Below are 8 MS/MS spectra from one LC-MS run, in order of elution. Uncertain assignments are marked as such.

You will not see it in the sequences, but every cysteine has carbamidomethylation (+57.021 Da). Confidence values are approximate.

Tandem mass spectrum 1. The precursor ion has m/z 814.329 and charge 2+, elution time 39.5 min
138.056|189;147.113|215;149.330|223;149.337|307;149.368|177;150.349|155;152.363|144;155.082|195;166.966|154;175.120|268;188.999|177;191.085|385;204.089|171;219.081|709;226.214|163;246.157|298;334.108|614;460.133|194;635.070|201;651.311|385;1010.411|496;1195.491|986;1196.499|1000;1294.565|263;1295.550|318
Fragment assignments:
175.120 y1 +R
246.157 y2 +A
651.311 y5 +FEE
1010.411 y8 +DED
1195.491 y10 +GQ
1294.565 y11 +V
219.081 b2 +M(ox)A
334.108 b3 +D
155.082 b2-CH4SO
191.085 a2
1196.499 y10 iso1
ID: M(ox)ADVGQDEDFEEAR (confident, 99%)
Modifications: oxidation on M1
Molecular formula: C65H98N18O29S
Intensity explained: 67%

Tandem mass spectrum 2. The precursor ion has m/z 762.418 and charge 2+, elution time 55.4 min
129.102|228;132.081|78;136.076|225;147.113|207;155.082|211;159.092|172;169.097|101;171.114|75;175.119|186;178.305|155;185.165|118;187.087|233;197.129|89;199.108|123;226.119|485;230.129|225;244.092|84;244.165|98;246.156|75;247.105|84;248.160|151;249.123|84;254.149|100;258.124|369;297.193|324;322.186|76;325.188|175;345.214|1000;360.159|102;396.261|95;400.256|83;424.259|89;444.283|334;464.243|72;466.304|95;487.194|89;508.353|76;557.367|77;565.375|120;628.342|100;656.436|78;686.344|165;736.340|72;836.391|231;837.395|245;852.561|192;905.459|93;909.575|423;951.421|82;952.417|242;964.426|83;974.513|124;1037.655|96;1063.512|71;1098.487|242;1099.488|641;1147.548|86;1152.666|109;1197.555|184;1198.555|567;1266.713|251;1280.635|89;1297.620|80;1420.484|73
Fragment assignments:
147.113 y1 +K
248.160 y2 +T
345.214 y3 +P
444.283 y4 +V
557.367 y5 +I
656.436 y6 +V
852.561 y8 +PV
909.575 y9 +G
1152.666 y11 +N(deam)Q
1266.713 y12 +N
258.124 b2 +AW
487.194 b4 +NN(deam)
129.102 y1-H2O
230.129 a2
254.149 int(GPV)
508.353 int(PVVIV)
159.092 W immonium
ID: AWNN(deam)QGPVVIVPTK (probable, 95%); or AWN(deam)NQGPVVIVPTK (unlikely, 5%)
Modifications: deamidation on N4
Molecular formula: C70H110N18O20
Intensity explained: 36%

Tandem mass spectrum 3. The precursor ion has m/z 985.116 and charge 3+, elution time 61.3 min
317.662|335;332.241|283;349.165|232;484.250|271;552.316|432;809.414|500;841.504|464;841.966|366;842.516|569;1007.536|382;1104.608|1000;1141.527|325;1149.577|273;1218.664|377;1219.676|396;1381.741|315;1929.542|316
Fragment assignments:
552.316 y4
809.414 y7 +AGE
1007.536 y9 +VV
1104.608 y10 +P
1218.664 y11 +N
1219.676 y11 iso1
ID: MNCSENADGTYQVTYNPVVAGEYTIR selected as M+1 (possible, 50%); or anything else (possible, 50%)

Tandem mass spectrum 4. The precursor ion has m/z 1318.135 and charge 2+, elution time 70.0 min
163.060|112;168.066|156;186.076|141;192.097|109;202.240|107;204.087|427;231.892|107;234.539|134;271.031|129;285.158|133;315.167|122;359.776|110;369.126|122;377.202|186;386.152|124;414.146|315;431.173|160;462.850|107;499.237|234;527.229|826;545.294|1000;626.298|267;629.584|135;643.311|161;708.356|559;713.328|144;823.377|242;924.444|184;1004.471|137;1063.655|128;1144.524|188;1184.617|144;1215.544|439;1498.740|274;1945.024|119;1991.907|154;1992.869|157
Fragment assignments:
377.202 y3 +TEK
545.294 y5 +PA
708.356 y6 +Y
823.377 y7 +D
924.444 y8 +T
1144.524 y10 +GY
1215.544 y11 +A
1498.740 y14 +GLI
1991.907 y18
431.173 b4
643.311 b6 +IV
414.146 b4-NH3
527.229 b5-NH3
626.298 b6-NH3
713.328 b7-NH3
315.167 int(VSQ)
ID: QMGNIVSQYDGLIAGYTDYPATEK selected as M+1 (probable, 90%)
Modifications: none
Molecular formula: C116H176N28O40S
Intensity explained: 63%

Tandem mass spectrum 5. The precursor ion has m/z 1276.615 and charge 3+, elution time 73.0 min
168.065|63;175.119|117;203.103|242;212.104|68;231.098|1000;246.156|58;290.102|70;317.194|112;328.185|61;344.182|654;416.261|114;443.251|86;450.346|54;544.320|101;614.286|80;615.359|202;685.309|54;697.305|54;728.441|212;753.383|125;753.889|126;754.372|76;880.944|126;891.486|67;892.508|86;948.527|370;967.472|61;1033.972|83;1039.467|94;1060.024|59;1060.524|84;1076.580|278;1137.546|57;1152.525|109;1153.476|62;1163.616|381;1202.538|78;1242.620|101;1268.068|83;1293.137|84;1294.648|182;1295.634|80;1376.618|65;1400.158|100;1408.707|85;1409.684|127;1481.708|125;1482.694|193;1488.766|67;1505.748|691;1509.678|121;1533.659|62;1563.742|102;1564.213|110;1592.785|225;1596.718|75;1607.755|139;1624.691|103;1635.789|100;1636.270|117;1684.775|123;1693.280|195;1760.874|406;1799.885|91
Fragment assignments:
175.119 y1 +R
246.156 y2 +A
317.194 y3 +A
416.261 y4 +V
544.320 y5 +Q
615.359 y6 +A
728.441 y7 +L
948.527 y9 +GY
1076.580 y10 +Q
1163.616 y11 +S
1294.648 y12 +M
1408.707 y13 +N
1505.748 y14 +P
753.383 y14++
1592.785 y15 +S
1760.874 y17 +PA
880.944 y17++
1400.158 y26++
1481.708 y27++ +Y
231.098 b2 +TE
344.182 b3 +L
443.251 b4 +V
203.103 a2
212.104 int(PN)
328.185 int(LVD)
753.889 y14++ iso1
ID: TELVDGSYYSQTHNIQDDPASPNMSQGYLAQVAAR selected as M+1 (possible, 45%); or TELVDGSYYSQTHNIQDDPASPNMSQGYIAQVAAR selected as M+1 (possible, 45%)

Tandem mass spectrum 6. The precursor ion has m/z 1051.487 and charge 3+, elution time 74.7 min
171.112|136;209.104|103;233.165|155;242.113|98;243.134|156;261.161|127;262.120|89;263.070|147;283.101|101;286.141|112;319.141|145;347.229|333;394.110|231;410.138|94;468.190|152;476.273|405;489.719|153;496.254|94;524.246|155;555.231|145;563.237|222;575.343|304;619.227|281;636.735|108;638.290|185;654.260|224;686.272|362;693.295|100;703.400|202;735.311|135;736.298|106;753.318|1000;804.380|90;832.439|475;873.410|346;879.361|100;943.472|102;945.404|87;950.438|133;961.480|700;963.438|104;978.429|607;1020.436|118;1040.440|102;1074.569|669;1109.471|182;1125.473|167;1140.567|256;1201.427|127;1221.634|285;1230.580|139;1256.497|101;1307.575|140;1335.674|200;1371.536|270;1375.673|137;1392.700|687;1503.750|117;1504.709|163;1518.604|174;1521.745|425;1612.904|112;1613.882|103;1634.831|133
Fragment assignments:
347.229 y3 +SIK
476.273 y4 +E
575.343 y5 +V
703.400 y6 +Q
832.439 y7 +E
961.480 y8 +E
1074.569 y9 +L
1221.634 y10 +F
1335.674 y11 +N
524.246 b5
943.472 y8-H2O
496.254 a5
ID: IADSHGDPQMMDFIEENFLEEQVESIK selected as M+1 (probable, 85%); or anything else (unlikely, 15%)
Modifications: none
Molecular formula: C136H207N33O49S2
Intensity explained: 28%

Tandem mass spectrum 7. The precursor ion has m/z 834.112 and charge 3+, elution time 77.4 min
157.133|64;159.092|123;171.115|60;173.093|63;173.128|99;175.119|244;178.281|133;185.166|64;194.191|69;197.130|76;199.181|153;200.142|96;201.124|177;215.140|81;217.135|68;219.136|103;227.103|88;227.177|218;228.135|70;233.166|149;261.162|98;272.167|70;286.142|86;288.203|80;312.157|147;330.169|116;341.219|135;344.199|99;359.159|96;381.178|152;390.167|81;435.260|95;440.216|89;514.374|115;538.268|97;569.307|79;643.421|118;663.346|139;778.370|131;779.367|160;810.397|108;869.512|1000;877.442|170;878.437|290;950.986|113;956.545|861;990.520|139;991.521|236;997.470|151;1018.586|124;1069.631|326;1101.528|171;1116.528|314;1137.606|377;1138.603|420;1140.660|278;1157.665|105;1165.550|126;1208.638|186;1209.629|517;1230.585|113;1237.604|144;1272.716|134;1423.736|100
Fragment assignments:
175.119 y1 +R
288.203 y2 +L
514.374 y4 +LL
643.421 y5 +E
869.512 y7 +PE
435.260 y7++
956.545 y8 +S
1069.631 y9 +L
228.135 b2 +LN
200.142 a2
ID: LNEGEELEELM(ox)KLSPEELLLR (probable, 90%)
Modifications: oxidation on M11
Molecular formula: C108H182N26O39S
Intensity explained: 28%

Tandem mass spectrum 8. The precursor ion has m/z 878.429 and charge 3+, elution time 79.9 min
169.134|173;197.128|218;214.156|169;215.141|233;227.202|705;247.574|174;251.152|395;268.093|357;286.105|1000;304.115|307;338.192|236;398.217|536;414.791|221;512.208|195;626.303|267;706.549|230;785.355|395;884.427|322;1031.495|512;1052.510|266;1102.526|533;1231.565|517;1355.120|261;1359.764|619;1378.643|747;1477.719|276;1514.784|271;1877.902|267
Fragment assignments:
785.355 y7
884.427 y8 +V
1031.495 y9 +F
1102.526 y10 +A
1231.565 y11 +E
1378.643 y12 +F
1477.719 y13 +V
304.115 b3 +DST
286.105 b3-H2O
169.134 int(PV-CO)
197.128 int(PV)
215.141 int(TL)
ID: DSTLNPVWNEVFEAFVDNSHGQK (probable, 90%)
Modifications: none
Molecular formula: C117H169N31O39
Intensity explained: 50%

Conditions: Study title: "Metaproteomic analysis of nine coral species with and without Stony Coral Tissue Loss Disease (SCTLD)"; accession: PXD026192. Metaproteomic survey of the coral holobiont in nine reef-building coral species sampled as apparently healthy colonies or colonies with Stony Coral Tissue Loss Disease (SCTLD), to find molecular traits of disease progression shared across species. The runs here cover six species. Conditions of this sample: organism: Diploria labyrinthiformis; material: coral nubbin (tissue with skeleton). The digesting enzyme was trypsin. Mass spectrometer: Orbitrap Fusion Lumos.